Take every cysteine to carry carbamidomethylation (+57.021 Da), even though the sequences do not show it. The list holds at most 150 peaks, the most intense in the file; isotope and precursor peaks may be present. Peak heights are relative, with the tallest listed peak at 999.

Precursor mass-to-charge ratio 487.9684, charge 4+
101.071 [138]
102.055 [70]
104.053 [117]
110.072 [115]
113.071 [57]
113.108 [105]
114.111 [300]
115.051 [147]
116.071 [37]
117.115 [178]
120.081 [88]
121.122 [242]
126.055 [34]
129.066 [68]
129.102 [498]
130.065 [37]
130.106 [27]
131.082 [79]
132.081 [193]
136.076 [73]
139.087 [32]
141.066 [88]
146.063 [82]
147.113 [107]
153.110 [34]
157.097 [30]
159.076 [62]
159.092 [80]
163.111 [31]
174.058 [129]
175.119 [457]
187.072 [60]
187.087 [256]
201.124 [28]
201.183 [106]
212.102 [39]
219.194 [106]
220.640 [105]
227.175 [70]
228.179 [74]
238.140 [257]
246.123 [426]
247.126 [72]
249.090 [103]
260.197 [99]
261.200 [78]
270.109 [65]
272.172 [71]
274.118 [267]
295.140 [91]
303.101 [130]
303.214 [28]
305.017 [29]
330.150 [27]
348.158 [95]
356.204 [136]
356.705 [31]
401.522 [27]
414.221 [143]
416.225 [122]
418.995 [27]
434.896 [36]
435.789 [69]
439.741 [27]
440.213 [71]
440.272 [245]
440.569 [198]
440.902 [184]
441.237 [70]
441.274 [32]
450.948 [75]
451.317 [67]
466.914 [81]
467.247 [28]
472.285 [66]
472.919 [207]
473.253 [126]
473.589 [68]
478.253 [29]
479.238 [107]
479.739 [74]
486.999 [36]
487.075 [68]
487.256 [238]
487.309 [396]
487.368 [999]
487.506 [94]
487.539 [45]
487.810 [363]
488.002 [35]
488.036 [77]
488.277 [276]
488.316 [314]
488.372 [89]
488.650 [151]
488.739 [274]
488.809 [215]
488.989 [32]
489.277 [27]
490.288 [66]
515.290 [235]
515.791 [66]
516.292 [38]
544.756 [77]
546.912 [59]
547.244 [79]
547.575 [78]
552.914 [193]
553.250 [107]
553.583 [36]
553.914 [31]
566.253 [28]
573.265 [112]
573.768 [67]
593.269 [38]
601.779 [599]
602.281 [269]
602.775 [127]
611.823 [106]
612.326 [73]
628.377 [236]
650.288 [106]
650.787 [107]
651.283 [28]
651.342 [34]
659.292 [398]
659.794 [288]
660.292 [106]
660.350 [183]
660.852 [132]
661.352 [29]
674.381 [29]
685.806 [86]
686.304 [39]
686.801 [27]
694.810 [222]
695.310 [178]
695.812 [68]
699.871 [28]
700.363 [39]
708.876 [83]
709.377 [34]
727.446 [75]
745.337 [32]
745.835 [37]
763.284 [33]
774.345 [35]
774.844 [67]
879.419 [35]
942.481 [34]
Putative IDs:
1. SWQGTADGGMMDRDHKR with an M+1 precursor - 0.90
Bond coverage: 12 of 16; Source protein: Scaffold attachment factor B1 (SAFB, Q15424); Residues: 832-848; Species: Homo sapiens
Ions assigned:
601.779  y(10)(2+)
175.119  y(1)
246.123  a(2)
659.292  y(11)(2+)
659.794  y(11)(2+) iso1
602.281  y(10)(2+) iso1
274.118  b(2)
440.272  y(3)
694.810  y(12)(2+)
695.310  y(12)(2+) iso1
101.071  imm Q
356.204  y(5)(2+)
104.053  imm M
110.072  imm H
573.265  y(9)(2+)
650.787  y(11)-H2O(2+) iso1
479.238  y(7)(2+)
660.292  y(11)(2+) iso2
650.288  y(11)-H2O(2+)
220.640  y(3)(2+)
685.806  y(12)-H2O(2+)
159.092  imm W
544.756  y(8)(2+)
479.739  y(7)(2+) iso1
247.126  a(2) iso1
695.812  y(12)(2+) iso2
573.768  y(9)(2+) iso1
686.304  y(12)-H2O(2+) iso1
593.269  y(10)-NH3(2+)
745.835  y(13)(2+) iso1
745.337  y(13)(2+)
356.705  y(5)(2+) iso1
303.214  y(2)
401.522  y(10)(3+)
686.801  y(12)-H2O(2+) iso2

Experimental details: Source species: Homo sapiens. Cleavage enzyme: trypsin. Fragmented by HCD.